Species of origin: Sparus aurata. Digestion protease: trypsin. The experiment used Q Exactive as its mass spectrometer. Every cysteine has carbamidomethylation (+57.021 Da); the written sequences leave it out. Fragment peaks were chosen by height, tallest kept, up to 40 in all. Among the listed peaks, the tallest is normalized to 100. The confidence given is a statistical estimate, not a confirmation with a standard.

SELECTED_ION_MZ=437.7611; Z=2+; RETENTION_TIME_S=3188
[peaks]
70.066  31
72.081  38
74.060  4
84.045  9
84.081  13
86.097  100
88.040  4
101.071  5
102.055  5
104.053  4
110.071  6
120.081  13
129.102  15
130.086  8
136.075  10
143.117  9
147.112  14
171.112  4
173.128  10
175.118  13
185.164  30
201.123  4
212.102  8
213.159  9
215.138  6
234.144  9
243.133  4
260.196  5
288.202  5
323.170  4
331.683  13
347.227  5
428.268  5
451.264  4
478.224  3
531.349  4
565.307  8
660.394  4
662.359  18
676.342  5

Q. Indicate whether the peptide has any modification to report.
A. Negative.

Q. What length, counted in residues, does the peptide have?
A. It has 7 residues.

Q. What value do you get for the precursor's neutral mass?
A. Evaluating 2 × (m/z − 1.00728) gives 873.508 Da.

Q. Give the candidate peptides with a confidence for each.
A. LVPNLYR - highly likely, 90%

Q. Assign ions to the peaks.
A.
| m/z | ion |
|---|---|
| 175.12 | y1 |
| 451.26 | y3 |
| 565.31 | y4 |
| 662.36 | y5 |
| 331.68 | y5++ |
| 213.16 | b2 |
| 323.17 | y5-NH3++ |
| 185.16 | a2 |
| 212.10 | internal PN |
| 70.07 | immonium P |
| 72.08 | immonium V |
| 86.10 | immonium L/I |
| 136.08 | immonium Y |

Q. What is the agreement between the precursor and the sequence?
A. Calculated m/z: 437.7609; error: +0.5 ppm.